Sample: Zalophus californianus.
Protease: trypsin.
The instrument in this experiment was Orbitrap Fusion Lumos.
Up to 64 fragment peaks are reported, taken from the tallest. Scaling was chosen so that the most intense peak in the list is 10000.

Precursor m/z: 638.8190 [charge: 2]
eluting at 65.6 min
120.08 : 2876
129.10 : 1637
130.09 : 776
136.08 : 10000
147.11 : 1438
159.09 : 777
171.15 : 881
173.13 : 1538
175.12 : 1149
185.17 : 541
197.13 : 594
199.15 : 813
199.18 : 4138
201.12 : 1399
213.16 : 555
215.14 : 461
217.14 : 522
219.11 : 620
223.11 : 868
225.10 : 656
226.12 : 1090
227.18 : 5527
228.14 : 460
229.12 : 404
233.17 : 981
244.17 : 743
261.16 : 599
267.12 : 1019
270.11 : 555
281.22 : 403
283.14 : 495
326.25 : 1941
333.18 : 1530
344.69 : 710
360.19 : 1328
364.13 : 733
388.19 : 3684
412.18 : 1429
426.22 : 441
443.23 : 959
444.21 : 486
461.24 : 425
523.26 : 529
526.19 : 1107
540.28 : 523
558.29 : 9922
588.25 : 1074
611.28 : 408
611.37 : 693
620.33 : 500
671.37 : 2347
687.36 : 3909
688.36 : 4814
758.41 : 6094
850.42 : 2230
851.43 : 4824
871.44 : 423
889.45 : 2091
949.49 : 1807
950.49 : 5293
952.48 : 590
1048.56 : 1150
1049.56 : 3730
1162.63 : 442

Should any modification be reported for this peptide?
Yes. Present: cyclisation to pyroglutamate on the N-terminus.

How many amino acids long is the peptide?
11 residues.

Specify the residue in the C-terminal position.
K, lysine.

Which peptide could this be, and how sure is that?
(-17.03)-QLYMSLPQGEK (confidence 99%)

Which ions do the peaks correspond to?
imm Y: 136.08
y5: 558.29
y7: 758.41
b3: 388.19
y6: 671.37
y8: 889.45
y1-H2O: 129.10
y3: 333.18
y1: 147.11
internal PQGE: 412.18
a3: 360.19
b5-H2O: 588.25
y4-H2O: 443.23
y1-NH3: 130.09
a2: 197.13
y5-H2O: 540.28
internal PQG: 283.14
y4-NH3: 444.21
y4: 461.24
y8-H2O: 871.44

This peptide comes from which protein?
Glutamine synthetase (GLUL, A0A6J2EBK8), residues 55 to 65.